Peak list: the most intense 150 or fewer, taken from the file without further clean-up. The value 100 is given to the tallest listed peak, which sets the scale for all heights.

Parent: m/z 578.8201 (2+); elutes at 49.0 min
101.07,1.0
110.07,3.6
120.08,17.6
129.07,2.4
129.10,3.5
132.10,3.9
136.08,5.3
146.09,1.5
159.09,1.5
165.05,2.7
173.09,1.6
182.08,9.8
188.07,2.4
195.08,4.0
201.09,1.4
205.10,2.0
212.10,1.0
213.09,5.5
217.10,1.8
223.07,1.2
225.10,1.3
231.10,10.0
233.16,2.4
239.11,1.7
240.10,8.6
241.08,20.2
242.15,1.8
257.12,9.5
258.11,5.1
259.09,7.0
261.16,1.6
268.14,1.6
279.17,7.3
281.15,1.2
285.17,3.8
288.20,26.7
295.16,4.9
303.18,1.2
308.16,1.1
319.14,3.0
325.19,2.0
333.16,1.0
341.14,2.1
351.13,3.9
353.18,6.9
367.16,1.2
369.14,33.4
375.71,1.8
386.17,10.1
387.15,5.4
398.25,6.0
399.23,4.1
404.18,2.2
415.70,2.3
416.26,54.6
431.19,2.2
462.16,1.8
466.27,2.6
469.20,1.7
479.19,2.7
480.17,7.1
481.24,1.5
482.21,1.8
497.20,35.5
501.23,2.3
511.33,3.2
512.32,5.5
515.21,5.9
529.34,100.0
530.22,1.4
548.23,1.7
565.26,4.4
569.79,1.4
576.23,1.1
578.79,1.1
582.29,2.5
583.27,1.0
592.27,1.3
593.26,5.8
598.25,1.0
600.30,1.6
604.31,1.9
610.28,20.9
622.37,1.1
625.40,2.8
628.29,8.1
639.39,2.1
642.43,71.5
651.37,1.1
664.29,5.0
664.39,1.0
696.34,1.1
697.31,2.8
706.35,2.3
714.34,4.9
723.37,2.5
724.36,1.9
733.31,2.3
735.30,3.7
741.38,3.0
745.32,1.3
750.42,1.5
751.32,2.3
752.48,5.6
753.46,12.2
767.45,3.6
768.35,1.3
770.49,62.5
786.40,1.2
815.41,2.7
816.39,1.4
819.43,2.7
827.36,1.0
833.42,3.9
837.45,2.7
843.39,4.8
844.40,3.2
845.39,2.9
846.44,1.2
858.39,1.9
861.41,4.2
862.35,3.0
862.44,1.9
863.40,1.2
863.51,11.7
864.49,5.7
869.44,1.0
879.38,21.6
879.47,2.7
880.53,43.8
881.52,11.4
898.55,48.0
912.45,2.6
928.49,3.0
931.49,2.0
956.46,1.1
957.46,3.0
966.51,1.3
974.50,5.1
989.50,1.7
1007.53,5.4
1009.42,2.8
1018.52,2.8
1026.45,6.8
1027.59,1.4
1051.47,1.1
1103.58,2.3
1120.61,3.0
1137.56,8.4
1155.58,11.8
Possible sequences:
* EEQQLLQRL, probability 0.99
Error: +0.7 ppm
Intensity explained: 61%
Backbone bonds with an ion: 8 of 8
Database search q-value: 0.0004
Taxon: Homo sapiens
Observed mass: 1155.626 Da
Order taken from the database: none
Fragment ions:
imm Q: 101.07
y1: 132.10
a2: 231.10
internal-EQ-18: 240.10
b2-18: 241.08
internal-QL: 242.15
internal-QQ: 257.12
internal-EQ: 258.11
b2: 259.09
internal-QR: 285.17
y2: 288.20
b3-18: 369.14
internal-EQQ: 386.17
b3: 387.15
y3-18: 398.25
y3-17: 399.23
y3: 416.26
b4-18: 497.20
y4-18: 511.33
y4-17: 512.32
b4: 515.21
y4: 529.34
a5: 600.30
b5-18: 610.28
y5-17: 625.40
b5: 628.29
y5: 642.43
b6-18: 723.37
b6: 741.38
y6-17: 753.46
y6: 770.49
b7: 869.44
y7-17: 881.52
y7: 898.55
b8-18: 1007.53
y8: 1027.59

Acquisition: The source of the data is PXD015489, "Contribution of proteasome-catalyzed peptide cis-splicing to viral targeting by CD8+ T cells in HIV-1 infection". Origin (species): Homo sapiens. The study asks whether proteasome-catalyzed peptide cis-splicing generates HLA class I-bound HIV-1 epitopes on infected cells. HLA-I peptides were immunoprecipitated from HIV-1-infected and uninfected human cell lines (C8166 T cells and CD4.221 single HLA allele transfectants) and sequenced de novo by LC-MS/MS to find spliced viral peptides. Experimental condition: strain: C8166; material: T cell line cells; treatment: uninfected; extract: HLA class I-bound peptides (W6/32 immunoprecipitation). Note that the peptides were measured with no protease digestion. Instrument used: Orbitrap Fusion Lumos.